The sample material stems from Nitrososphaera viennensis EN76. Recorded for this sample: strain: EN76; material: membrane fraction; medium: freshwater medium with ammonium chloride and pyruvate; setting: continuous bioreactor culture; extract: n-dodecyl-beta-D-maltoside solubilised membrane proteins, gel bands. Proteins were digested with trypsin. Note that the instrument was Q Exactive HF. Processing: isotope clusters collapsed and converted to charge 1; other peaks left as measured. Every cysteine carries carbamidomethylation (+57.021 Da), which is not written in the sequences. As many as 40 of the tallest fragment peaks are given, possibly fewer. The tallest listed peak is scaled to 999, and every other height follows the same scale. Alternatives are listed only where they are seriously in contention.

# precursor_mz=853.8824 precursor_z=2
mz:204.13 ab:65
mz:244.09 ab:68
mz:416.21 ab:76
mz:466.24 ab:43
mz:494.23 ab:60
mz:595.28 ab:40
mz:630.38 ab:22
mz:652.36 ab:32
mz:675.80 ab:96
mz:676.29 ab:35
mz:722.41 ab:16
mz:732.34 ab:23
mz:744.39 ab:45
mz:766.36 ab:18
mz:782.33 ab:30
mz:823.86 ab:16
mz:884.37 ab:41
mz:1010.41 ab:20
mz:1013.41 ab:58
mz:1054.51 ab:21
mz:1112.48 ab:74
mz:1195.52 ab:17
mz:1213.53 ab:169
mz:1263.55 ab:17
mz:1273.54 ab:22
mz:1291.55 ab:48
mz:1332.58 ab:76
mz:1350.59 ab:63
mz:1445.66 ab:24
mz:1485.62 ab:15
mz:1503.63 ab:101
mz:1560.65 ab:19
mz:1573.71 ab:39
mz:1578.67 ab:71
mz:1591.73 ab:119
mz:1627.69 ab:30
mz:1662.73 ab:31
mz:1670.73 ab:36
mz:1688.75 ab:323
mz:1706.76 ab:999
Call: no peptide assigned